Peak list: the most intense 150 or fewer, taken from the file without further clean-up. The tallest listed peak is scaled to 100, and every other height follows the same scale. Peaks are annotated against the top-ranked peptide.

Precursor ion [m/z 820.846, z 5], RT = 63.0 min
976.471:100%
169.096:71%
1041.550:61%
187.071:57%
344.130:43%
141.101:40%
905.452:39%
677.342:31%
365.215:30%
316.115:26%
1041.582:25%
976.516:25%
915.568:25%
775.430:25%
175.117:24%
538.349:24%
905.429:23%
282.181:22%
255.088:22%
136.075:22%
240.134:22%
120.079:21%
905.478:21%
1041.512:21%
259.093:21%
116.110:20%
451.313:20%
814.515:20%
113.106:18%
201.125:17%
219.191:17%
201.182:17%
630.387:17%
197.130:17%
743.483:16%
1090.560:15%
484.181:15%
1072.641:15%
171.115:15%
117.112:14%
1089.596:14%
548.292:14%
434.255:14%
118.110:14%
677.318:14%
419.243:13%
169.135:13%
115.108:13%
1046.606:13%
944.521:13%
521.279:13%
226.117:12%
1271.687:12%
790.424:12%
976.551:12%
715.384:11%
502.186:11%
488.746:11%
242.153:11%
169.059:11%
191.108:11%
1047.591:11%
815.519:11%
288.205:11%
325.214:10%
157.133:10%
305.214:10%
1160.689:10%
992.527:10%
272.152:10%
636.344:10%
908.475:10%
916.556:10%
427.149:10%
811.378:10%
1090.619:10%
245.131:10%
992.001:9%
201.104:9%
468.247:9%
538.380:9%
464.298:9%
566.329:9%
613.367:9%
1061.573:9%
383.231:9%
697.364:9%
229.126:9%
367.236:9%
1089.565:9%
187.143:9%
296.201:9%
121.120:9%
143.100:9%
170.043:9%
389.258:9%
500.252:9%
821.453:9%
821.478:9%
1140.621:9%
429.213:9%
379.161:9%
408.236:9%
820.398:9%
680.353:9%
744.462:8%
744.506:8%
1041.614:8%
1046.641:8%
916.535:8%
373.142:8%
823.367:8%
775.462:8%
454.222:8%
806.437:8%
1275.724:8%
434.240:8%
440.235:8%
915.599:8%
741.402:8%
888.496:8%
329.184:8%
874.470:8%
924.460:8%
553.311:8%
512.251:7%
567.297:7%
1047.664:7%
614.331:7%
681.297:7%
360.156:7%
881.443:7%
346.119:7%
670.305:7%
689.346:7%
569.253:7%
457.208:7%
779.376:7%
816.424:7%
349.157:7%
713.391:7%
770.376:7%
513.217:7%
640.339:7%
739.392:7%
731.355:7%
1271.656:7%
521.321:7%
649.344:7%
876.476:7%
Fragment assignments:
ion	m/z
y1 +K[iTRAQ8plex]	451.313
y2 +S	538.349
y7	1041.550
y7(2+)	521.279
y8 +V	1140.621
y11(2+) +AIT	713.391
y17(2+)	992.527
b1 +[iTRAQ8plex]-E	434.255
b2 +N	548.292
b3 +E	677.342
b4 +L	790.424
b5 +D	905.452
b6 +A	976.471
b7 +L	1089.565
y2-NH3	521.321
y3-NH3	636.344
y19-H2O(2+)	1089.596
b9-H2O	1271.687
a3	649.344
a7	1061.573
int PAG	226.117
int PAI	282.181
int PAIT	383.231
imm Y	136.075
tag ion	305.214
reporter ion	113.106
reporter ion	115.108
reporter ion	116.110
reporter ion	117.112
reporter ion	118.110
reporter ion	121.120
Peptide: [iTRAQ8plex]-ENELDALVTIGSDAATVLAIGGYPAITVPAGYDSK[iTRAQ8plex] [highly likely, 90%]
Mods: an iTRAQ 8-plex tag on the N-terminus and an iTRAQ 8-plex tag on K35
Elemental formula: C169[13C]14H295N43[15N]2O60
Share of listed intensity explained: 28%
Cleavages seen: 13 of 34
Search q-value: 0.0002
Order taken from the database: V8-L18, A19-P24, A25-T27, P29-D33

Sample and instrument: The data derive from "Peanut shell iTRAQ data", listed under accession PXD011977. The biological source of the sample is Arachis hypogaea. Recorded for this sample: run type: fraction series; material: shell; extract: high-pH reversed-phase peptide fraction; itraq channels: mixed treatment conditions. The protein sample was treated with trypsin for digestion. The mass spectrometer used for acquisition was TripleTOF 5600.